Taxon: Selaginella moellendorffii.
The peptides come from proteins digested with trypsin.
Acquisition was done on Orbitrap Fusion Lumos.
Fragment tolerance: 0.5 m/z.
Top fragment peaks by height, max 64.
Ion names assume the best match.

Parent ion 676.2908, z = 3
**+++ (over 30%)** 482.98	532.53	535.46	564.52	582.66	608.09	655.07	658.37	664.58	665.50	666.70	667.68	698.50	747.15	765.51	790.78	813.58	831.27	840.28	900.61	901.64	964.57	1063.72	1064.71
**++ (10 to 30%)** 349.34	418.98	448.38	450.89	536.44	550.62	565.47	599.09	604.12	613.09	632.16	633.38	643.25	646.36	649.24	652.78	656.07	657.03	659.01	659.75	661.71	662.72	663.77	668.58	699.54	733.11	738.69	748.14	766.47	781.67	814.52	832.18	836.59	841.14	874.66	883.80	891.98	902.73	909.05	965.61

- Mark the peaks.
  349.34 -> y3 +SSR; 448.38 -> y4 +V; 535.46 -> y5 +S; 698.50 -> y6 +Y; 813.58 -> y7 +D; 900.61 -> y8 +S; 450.89 -> y8^2; 1063.72 -> y9 +Y; 532.53 -> y9^2; 632.16 -> y11^2 +AQ; 765.51 -> b6; 418.98 -> b7^2 +A; 964.57 -> b8 +Q; 482.98 -> b8^2; 564.52 -> b9^2 +Y; 608.09 -> b10^2 +S; 665.50 -> b11^2 +D; 747.15 -> b12^2 +Y; 790.78 -> b13^2 +S; 840.28 -> b14^2 +V; 883.80 -> b15^2 +S; 599.09 -> b10-H2O^2; 781.67 -> b13-H2O^2; 874.66 -> b15-H2O^2; 836.59 -> b7 or y14^2; 536.44 -> y5 M+1; 699.54 -> y6 M+1; 766.47 -> b6 M+1; 814.52 -> y7 M+1; 901.64 -> y8 M+1; 965.61 -> b8 M+1; 1064.71 -> y9 M+1

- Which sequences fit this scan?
  FHADFM(ox)AQYSDYSVSSR, firm

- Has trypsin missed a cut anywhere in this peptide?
  It has none.

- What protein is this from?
  Aminotransferase class I/classII large domain-containing protein (SELMODRAFT_145611, D8RBH6), residues 464 to 480.

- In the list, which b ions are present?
  b6, b7, b8, b9, b10, b11, b12, b13, b14 and b15.